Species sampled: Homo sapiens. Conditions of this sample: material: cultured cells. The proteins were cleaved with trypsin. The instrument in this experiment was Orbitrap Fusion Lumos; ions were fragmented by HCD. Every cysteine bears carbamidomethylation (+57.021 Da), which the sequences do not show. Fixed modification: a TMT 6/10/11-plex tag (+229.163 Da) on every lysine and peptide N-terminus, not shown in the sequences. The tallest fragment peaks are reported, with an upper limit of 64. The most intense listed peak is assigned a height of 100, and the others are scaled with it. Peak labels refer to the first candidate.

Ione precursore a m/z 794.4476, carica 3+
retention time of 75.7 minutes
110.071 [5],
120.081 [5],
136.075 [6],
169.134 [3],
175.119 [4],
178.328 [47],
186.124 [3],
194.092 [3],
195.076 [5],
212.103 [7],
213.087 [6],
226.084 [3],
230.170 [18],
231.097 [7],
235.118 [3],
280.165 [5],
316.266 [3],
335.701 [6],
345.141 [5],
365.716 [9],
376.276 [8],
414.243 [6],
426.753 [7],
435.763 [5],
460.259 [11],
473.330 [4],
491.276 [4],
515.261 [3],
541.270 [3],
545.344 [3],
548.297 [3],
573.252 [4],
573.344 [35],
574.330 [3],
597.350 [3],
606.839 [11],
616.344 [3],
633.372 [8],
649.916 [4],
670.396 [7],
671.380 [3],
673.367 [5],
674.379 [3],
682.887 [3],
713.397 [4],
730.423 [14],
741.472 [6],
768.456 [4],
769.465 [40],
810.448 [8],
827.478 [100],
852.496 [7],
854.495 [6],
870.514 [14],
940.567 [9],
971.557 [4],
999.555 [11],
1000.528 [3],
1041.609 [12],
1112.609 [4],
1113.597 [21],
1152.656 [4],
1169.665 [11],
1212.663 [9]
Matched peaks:
- y1, 175.119
- y5, 633.372
- y6, 730.423
- y6++, 365.716
- y7, 827.478
- y7++, 414.243
- y8, 940.567
- y9, 1041.609
- y10, 1169.665
- b2, 460.259
- b3, 573.344
- b4, 670.396
- b5, 769.465
- b6, 870.514
- b7, 999.555
- b8, 1113.597
- b9, 1212.663
- y5-NH3, 616.344
- y6-NH3, 713.397
- y7-NH3, 810.448
- y12-H2O++, 682.887
- b6-H2O, 852.496
- a3, 545.344
- a5, 741.472
- a7, 971.557
- internal TE-H2O, 213.087
- internal TE, 231.097
- internal TEN, 345.141
- imm Y, 136.075
- cleaved tag, 230.170
Top hit: TELPVTENVQTIPPPYVVR
Conf.: 0.99
PTMs: only the fixed ones; Formula: C106[13C]4H178N25[15N]O32; Error: +0.2 ppm; Matched intensity: 68%; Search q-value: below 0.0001; Protein: BRISC and BRCA1-A complex member 1 (BABAM1, Q9NWV8); Position in protein: 194-212; Protein's organism: Homo sapiens; Observed mass: 2380.321 Da; Stretches of unproven order: T1-E2, P15-V18